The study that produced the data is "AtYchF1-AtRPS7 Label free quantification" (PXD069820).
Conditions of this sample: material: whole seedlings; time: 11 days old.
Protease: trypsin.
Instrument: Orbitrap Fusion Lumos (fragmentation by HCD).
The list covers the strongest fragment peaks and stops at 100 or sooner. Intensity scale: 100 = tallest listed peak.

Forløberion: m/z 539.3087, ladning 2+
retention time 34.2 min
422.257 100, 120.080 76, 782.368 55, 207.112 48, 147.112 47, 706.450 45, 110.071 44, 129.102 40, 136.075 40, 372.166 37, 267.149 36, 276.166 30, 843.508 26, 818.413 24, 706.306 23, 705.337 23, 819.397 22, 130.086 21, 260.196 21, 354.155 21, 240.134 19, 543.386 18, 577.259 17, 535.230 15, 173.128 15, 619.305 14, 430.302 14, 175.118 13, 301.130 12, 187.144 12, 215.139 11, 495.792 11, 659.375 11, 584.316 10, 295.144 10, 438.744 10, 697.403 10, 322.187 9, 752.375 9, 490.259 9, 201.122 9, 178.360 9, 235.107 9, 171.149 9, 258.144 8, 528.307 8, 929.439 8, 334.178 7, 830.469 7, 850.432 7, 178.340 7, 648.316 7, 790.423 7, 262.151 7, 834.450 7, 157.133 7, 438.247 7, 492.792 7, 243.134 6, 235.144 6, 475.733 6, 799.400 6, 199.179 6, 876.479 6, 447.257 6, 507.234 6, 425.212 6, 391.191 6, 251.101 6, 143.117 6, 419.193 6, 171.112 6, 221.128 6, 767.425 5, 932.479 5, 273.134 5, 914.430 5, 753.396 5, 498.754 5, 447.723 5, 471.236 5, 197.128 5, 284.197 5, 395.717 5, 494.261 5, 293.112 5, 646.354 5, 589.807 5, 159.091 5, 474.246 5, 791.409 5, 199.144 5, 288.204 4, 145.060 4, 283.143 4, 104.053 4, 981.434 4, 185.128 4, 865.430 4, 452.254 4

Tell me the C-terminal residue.
Lysine [K].

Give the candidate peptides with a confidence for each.
SFHYIGLLK (0.99)

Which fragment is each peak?
immonium H (110.07) | immonium F (120.08) | y1-H2O (129.10) | y1-NH3 (130.09) | immonium Y (136.08) | int. IG-CO (143.12) | y1 (147.11) | int. IG (171.11) | a2 (207.11) | b2 (235.11) | y2 (260.20) | int. HY-CO (273.13) | int. IGL (284.20) | int. HY (301.13) | int. YIG (334.18) | b3-H2O (354.16) | b3 (372.17) | y7 2+ (422.26) | y4 (430.30) | int. YIGL (447.26) | int. HYIG (471.24) | y8 2+ (495.79) | a4 (507.23) | b4 (535.23) | y5 (543.39) | b5 (648.32) | b6 (705.34) | y6 (706.45) | a7 (790.42) | b7 (818.41) | y7 (843.51)